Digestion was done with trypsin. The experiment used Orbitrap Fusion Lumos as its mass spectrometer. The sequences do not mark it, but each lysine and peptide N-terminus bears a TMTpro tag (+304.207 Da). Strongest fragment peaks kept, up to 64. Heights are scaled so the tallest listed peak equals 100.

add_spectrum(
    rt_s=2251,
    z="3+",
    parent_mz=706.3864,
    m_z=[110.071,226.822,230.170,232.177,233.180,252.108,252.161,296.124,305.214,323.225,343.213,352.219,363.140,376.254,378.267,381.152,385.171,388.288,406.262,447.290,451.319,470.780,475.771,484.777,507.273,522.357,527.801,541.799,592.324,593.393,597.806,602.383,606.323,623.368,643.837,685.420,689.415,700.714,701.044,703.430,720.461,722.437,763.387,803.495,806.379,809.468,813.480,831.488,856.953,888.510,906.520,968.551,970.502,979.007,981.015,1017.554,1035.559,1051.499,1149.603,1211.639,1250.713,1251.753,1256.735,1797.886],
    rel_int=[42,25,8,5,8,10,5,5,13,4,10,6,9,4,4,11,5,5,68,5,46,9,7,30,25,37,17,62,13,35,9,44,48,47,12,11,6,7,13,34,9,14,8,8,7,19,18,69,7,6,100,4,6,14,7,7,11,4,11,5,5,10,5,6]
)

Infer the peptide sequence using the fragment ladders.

Taking the precursor at m/z 706.3864 with its charge of 3+, we get a neutral mass of 2116.137 Da.

y-ion ladder, read starting at the C-terminus, from H2O plus a proton (19.018):
y1 451.319: +432.301 = K(+304.21)
y2 522.357: +71.038 = A
y3 593.393: +71.036 = A
y4 722.437: +129.044 = E
y5 809.468: +87.031 = S
y6 906.520: +97.052 = P
y7 1035.559: +129.039 = E
y8 1149.603: +114.044 = N
The whole peptide (MH+) lies 967.54 above the last y ion, matching residues left unassigned

b ions: N-terminus first, starting mass one proton (1.007):
b1 406.262: +405.255 = T with the terminal +304.21
b3 602.383: +196.121 = a gap consistent with P + V
b4 703.430: +101.047 = T
b5 831.488: +128.058 = Q
b6 968.551: +137.063 = H
b8 1211.639: +243.088 = a gap consistent with D + Q, or E + N, or G + W

Reading, N- to C-terminus: T[196.121 Da]TQHNEPSEAAK (unresolved stretches are given as masses).

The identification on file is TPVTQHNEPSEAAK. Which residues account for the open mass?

196.121: PV, 196.121 by calculation
Peptide mass: 2116.141 Da (calculated).

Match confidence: 99%
Peak assignments:
906.52	y6
831.49	b5
406.26	b1
541.80	b7++
606.32	b8++
451.32	y1
602.38	b3
110.07	Imm-H
522.36	y2
593.39	y3
703.43	b4
484.78	b6++
809.47	y5
813.48	b5-H2O
722.44	y4
305.21	cleaved tag
701.04	p-NH3+++ iso1
643.84	y9++
685.42	b4-H2O
1149.60	y8
1035.56	y7
381.15	int HNE
252.11	int HN
597.81	b8-NH3++
363.14	int HNE-H2O
803.50	a5
475.77	b6-H2O++
1017.55	y7-H2O
700.71	p-NH3+++
888.51	y6-H2O
385.17	int PSEA
1211.64	b8
378.27	a1
968.55	b6